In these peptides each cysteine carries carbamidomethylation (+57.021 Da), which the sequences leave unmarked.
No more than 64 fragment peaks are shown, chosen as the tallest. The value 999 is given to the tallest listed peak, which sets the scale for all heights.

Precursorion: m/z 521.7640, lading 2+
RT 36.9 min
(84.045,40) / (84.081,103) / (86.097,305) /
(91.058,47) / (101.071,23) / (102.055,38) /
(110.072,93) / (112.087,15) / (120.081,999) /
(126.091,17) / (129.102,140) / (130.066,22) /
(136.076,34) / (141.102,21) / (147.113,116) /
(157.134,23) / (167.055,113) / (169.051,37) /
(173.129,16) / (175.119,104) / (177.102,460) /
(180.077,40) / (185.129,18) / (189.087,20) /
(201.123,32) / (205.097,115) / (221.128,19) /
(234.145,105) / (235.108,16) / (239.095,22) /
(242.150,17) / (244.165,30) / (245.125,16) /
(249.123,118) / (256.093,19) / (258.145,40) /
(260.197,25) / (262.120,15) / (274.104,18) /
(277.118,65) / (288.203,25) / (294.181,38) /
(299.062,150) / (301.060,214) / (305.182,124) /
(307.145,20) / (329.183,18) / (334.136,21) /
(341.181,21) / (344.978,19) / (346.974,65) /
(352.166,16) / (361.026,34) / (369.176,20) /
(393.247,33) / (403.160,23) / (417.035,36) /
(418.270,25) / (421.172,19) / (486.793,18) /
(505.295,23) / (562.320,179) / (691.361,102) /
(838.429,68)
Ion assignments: 147.11 -> y1 +K; 234.15 -> y2 +S; 305.18 -> y3 +A; 418.27 -> y4 +I; 505.30 -> y5 +S; 562.32 -> y6 +G; 691.36 -> y7 +E; 838.43 -> y8 +F; 205.10 -> b2 +GF; 352.17 -> b3 +F; 129.10 -> y1-H2O; 177.10 -> a2; 157.13 -> int IA-CO; 173.13 -> int SI-CO; 185.13 -> int IA; 201.12 -> int SI; 249.12 -> int FE-CO; 256.09 -> int EGS-H2O; 258.15 -> int GSI; 274.10 -> int EGS; 277.12 -> int FE; 329.18 -> int GSIA; 421.17 -> int FEGS; 84.05 -> imm E-H2O; 84.08 -> imm K-NH3; 86.10 -> imm L/I; 102.06 -> imm E; 120.08 -> imm F
Sequences that fit:
1) GFFEGSIASK | very high
Modified residues: none | Molecular formula: C48H71N11O15 | Explained intensity: 69% | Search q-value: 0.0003 | Protein match: Coatomer subunit alpha (COPA, A0A8C0NMP0) | Location: 825-834 | Observed mass: 1041.513 Da | Residues the ladder does not order: G1-F2

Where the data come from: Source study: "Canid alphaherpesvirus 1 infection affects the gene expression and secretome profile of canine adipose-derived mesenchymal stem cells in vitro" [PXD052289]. Origin (species): Canis lupus familiaris. Sample details: material: secretome (conditioned medium) of adipose-derived mesenchymal stem cells; medium: DMEM low glucose. Cleaved with trypsin. Mass spectrometer: Q Exactive Plus.